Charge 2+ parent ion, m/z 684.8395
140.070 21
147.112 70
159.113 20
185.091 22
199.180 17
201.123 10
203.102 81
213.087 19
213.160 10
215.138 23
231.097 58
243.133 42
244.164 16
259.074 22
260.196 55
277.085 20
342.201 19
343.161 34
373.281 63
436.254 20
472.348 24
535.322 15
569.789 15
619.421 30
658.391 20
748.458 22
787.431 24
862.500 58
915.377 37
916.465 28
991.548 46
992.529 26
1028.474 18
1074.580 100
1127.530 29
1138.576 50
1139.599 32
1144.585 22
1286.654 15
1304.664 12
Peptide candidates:
#1 TEM[Oxidation]ENEFVLIK, very high
Error: +0.1 ppm
Backbone bonds with an ion: 9 of 10
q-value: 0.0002
Protein match: Keratin, type II cytoskeletal 8 (KRT8, P05787)
Residues: 187-197
Measured neutral mass: 1367.664 Da
Identified fragments:
- y9-CH4SO, 1074.580
- a2, 203.102
- y1, 147.112
- y3, 373.281
- b2, 231.097
- y7, 862.500
- y2, 260.196
- y9, 1138.576
- y8, 991.548
- y5, 619.421
- y4, 472.348
- internal-EM[Oxidation]-H2O, 259.074
- y6, 748.458
- internal-EM[Oxidation], 277.085
- b2-H2O, 213.087
- y9++, 569.789
- internal-VL, 213.160

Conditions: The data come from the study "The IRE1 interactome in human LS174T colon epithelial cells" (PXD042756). This one is from Homo sapiens. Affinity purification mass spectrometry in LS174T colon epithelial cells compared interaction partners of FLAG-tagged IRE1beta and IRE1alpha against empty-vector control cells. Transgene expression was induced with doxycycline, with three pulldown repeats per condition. Sample details: strain: LS174T; material: colon epithelial cell line. The peptides come from proteins digested with trypsin. Acquisition instrument: Q Exactive. Charge deconvolution was applied to those fragments whose charge was readable.